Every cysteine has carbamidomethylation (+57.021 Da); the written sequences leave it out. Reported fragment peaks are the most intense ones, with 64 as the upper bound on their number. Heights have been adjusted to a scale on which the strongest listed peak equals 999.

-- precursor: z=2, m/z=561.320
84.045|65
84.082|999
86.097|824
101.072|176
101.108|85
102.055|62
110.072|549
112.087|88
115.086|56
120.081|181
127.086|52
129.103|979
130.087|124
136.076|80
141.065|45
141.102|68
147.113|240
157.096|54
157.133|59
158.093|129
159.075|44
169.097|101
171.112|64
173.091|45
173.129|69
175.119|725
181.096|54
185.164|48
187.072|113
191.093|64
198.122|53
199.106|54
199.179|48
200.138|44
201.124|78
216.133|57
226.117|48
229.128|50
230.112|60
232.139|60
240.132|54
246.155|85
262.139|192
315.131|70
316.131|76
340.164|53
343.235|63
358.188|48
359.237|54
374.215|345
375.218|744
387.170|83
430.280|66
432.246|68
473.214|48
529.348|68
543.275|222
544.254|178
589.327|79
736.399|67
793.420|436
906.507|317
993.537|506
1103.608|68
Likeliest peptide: KSIGFTEIAR, very high
Cleavages seen: 8 of 9 | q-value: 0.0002 | Protein match: Major myo-inositol transporter IolT (iolT1, A0ABY3Z3J1) | Residues: 295-304 | Precursor neutral mass: 1120.625 Da
Interpreted peaks:
- 84.045: E-H2O immonium
- 84.082: K-NH3 immonium
- 86.097: L/I immonium
- 101.108: a1
- 102.055: E immonium
- 112.087: R-NH3 immonium
- 120.081: F immonium
- 158.093: y1-NH3
- 175.119: y1
- 198.122: b2-H2O
- 199.106: b2-NH3
- 216.133: b2
- 229.128: y2-NH3
- 246.155: y2
- 359.237: y3
- 589.327: y5
- 736.399: y6
- 793.420: y7
- 906.507: y8
- 993.537: y9

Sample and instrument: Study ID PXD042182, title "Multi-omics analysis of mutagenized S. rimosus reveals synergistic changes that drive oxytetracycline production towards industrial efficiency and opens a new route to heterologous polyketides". Sampled organism(s): Streptomyces rimosus subsp. rimosus. Sample details: material: cells. The digest was prepared with trypsin. Instrument of acquisition: Q Exactive HF. Multiply charged fragments may be listed at their singly charged m/z, since the data were charge-deconvoluted.